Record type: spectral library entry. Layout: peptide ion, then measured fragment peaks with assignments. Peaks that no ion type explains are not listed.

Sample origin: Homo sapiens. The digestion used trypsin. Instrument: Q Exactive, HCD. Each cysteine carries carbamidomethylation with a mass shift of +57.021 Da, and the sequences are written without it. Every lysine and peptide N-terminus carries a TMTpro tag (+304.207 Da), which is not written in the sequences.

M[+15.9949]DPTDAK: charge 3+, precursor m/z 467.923
296.124	10	int DPT-H2O
305.214	34	cleaved tag
314.134	5	int DPT
451.320	67	y1
452.250	31	b1
503.278	100	b2-CH4SO
522.357	42	y2
567.276	88	b2
619.374	4	y3-H2O
637.384	25	y3
664.326	2	b3
720.419	2	y4-H2O
738.431	4	y4
816.407	2	b5-CH4SO
Confidence: 0.99

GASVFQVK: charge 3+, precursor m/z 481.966
101.071	10	Q immonium
120.081	100	F immonium
276.135	5	int FQ
305.214	6	cleaved tag
362.237	4	b1
405.279	3	a2
433.274	12	b2
451.320	43	y1
492.311	6	a3
502.295	15	b3-H2O
520.306	46	b3
550.389	22	y2
591.379	16	a4
601.364	9	b4-H2O
619.374	34	b4
661.421	6	y3-NH3
678.447	3	y3
738.448	2	a5
766.443	7	b5
894.499	1	b6
Confidence: 0.99

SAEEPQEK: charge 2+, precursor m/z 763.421
102.055	3	E immonium
173.092	2	int AE-CO
201.087	3	int AE
226.118	9	int PQ
258.107	2	int QE
305.214	28	cleaved tag
337.150	5	int EPQ-H2O
355.161	11	int EPQ
364.251	6	a1
392.246	39	b1
435.287	8	a2
445.273	5	b2-H2O
451.320	37	y1
463.283	21	b2
562.353	5	y2-H2O
564.329	14	a3
580.363	21	y2
592.326	55	b3
691.395	5	y3-NH3
693.373	27	a4
708.420	9	y3
721.368	84	b4
754.410	3	precursor-H2O 2+
787.460	4	y4-H2O
788.452	2	y4-NH3
805.473	100	y4
818.420	5	b5
916.507	9	y5-H2O
918.485	5	a6
934.516	10	y5
946.479	12	b6
1045.541	2	y6-H2O
1047.525	5	a7
1063.554	5	y6
1075.528	12	b7
1134.590	5	y7
Confidence: 0.99

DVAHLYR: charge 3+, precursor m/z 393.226
110.072	100	H immonium
112.087	10	R-NH3 immonium
136.076	38	Y immonium
157.108	3	y1-H2O
158.092	17	y1-NH3
175.119	71	y1
294.666	5	y4 2+
305.214	51	cleaved tag
321.155	10	y2-NH3
322.188	9	int AHL
338.182	18	y2
451.267	24	y3
519.310	11	b2
562.351	3	a3
571.300	4	y4-NH3
588.325	18	y4
590.346	5	b3
659.362	21	y5
Confidence: 0.98

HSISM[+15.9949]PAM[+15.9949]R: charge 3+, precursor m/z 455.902
110.072	76	H immonium
112.087	13	R-NH3 immonium
153.066	6	y2-NH3 2+
158.092	13	y1-NH3
175.119	39	y1
213.627	9	y4-CH4SO 2+
221.641	99	b1 2+
245.626	5	y4 2+
256.151	29	b2-H2O 2+
258.156	7	y2-CH4SO
265.156	47	b2 2+
305.215	28	cleaved tag
316.133	4	int M[+15.9949]PA
329.192	10	y3-CH4SO
356.210	21	b4-H2O 2+
365.215	4	b4 2+
393.191	5	y3
414.279	30	a1
426.246	100	y4-CH4SO
442.274	87	b1
490.244	20	y4
501.310	12	a2
511.296	30	b2-H2O
529.306	47	b2
573.281	11	y5-CH4SO
614.391	3	a3
642.390	5	b3
660.313	25	y6-CH4SO
Confidence: 0.99

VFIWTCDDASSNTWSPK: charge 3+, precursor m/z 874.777
120.081	3	F immonium
157.061	3	int SS-H2O
159.077	2	int AS
159.092	31	W immonium
175.071	1	int SS
188.103	1	int NT-CO
198.087	3	int NT-H2O
202.082	3	int SN
216.098	10	int NT
231.061	2	int DD
234.091	1	int TC-CO
256.093	1	int DAS-H2O
260.140	3	int WT-CO
262.086	6	int TC
270.123	2	int WT-H2O
274.103	2	int DAS
274.690	8	y2 2+
276.065	6	int CD
285.119	4	int SNT-H2O
288.134	4	int WT
303.130	5	int SNT
305.214	12	cleaved tag
376.288	11	a1
377.112	3	int TCD
389.130	1	int DDAS
390.162	3	int SSNT
391.092	15	int CDD
404.283	41	b1
451.320	33	y1
462.130	4	int CDDA
492.140	10	int TCDD
523.357	4	a2
548.373	100	y2
551.352	50	b2
617.394	5	y3-H2O
635.405	38	y3
664.436	68	b3
821.484	10	y4
822.519	10	a4
850.515	27	b4
922.532	3	y5
933.553	5	b5-H2O
951.563	14	b5
1036.576	2	y6
1093.591	1	b6-H2O
1111.594	2	b6
1226.622	4	b7
1341.649	8	b8
1412.684	4	b9
1499.723	1	b10
Confidence: 0.99